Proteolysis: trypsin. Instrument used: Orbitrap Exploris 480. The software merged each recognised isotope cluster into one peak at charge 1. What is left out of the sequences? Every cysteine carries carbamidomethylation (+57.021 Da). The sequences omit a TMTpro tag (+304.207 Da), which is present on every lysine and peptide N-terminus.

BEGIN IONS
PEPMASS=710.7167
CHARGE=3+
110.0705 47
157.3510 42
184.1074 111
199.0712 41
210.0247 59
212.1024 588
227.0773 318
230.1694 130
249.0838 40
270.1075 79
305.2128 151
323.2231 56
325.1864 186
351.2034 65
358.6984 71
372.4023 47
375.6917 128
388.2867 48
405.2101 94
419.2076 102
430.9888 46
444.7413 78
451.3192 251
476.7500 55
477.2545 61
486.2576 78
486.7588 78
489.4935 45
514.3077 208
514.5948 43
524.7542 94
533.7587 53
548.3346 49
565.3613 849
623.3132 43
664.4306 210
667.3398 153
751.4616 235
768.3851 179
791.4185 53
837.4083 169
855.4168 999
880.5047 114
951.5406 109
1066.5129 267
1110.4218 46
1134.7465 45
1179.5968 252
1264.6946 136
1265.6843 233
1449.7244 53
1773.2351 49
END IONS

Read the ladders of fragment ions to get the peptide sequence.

Precursor m/z 710.7167 at 3+ works out to 2129.128 Da neutral mass.

In the y series, reading runs from the C-terminus and begins at water plus a proton (19.018):
y1 451.3192: +432.3014 = K(+304.21)
y2 565.3613: +114.0421 = N
y3 664.4306: +99.0693 = V
y4 751.4616: +87.0310 = S
y5 880.5047: +129.0431 = E
y6 951.5406: +71.0359 = A
Taking the last y ion from MH+ leaves 1178.59 = an unassigned stretch

b series | from N-terminus | start H+ (1.007):
b? 667.3398: +666.3325 = an unassigned stretch
b? 768.3851: +101.0453 = T
b? 855.4168: +87.0317 = S
b? 1066.5129: +211.0961 = a gap that fits N + P (order open)
b? 1179.5968: +113.0839 = L/I

The steps fix [666.3325]TS[211.0961]LAESVNK, where a mass stands for residues that they leave open. Leu and Ile weigh the same, so both are written L.

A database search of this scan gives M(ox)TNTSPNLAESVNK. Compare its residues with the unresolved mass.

Gap 666.3325 -> (tmtpro)-M(ox)TN (666.333)
Gap 211.0961 -> PN (211.096)
Its calculated mass is 2129.128 Da, and the precursor gives 2129.128.

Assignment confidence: confident
What each peak is:
  451.3192 y_1
  565.3613 y_2
  664.4306 y_3
  751.4616 y_4
  880.5047 y_5
  951.5406 y_6
  667.3398 b_3
  768.3851 b_4
  855.4168 b_5
  1066.5129 b_7
  1179.5968 b_8
  548.3346 y_2-NH3
  791.4185 b_5-CH4SO
  837.4083 b_5-H2O
  184.1074 int. PN-CO
  212.1024 int. PN
  325.1864 int. PNL
  305.2128 intact tag